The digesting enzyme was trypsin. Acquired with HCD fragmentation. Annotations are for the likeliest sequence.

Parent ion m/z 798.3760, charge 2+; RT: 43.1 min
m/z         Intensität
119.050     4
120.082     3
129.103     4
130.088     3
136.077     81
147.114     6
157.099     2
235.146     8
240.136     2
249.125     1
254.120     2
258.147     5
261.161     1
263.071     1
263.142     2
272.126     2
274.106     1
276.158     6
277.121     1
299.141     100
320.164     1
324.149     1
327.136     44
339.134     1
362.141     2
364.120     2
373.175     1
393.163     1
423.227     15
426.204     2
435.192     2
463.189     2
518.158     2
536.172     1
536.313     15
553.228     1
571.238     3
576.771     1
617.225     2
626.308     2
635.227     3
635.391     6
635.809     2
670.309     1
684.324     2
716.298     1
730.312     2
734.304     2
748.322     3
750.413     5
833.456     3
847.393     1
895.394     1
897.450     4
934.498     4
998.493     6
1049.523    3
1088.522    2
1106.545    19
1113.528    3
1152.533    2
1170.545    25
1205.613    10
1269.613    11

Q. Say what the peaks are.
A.
- y1 +K, 147.114
- y2 +E, 276.158
- y3 +F, 423.227
- y4 +L, 536.313
- y6 +DV, 750.413
- y7 +M[Oxidation], 897.450
- y8 +T, 998.493
- y9 +D, 1113.528
- y10 +G, 1170.545
- y11 +V, 1269.613
- b2 +YY, 327.136
- b3 +V, 426.204
- y1-18, 129.103
- y1-17, 130.088
- y2-18, 258.147
- y8-64, 934.498
- y9-64, 1049.523
- y10-64, 1106.545
- y10-18, 1152.533
- y10-18(2+), 576.771
- y11-64, 1205.613
- y11-18(2+), 626.308
- a2, 299.141
- internal-VG, 157.099
- internal-YV-28, 235.146
- internal-FE-28, 249.125
- internal-LF, 261.161
- internal-M[Oxidation]D, 263.071
- internal-YV, 263.142
- internal-VGD, 272.126
- internal-GDT, 274.106
- internal-FE, 277.121
- internal-YVG, 320.164
- internal-M[Oxidation]DV, 362.141
- internal-DTM[Oxidation], 364.120
- internal-VGDT, 373.175
- internal-YVGD, 435.192
- internal-TM[Oxidation]DV, 463.189
- immonium F, 120.082
- immonium Y, 136.077

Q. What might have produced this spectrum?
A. YYVGDTM[Oxidation]DVLFEK [99%]

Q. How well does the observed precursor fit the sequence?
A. Error +9.4 ppm vs. calculated m/z 798.3685.

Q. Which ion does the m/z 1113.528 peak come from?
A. At m/z 1113.528: y9, corresponding to the last 9 residues (DTMDVLFEK), charge 1+.

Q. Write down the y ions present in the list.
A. y1, y2, y3, y4, y6, y7, y8, y9, y10 and y11.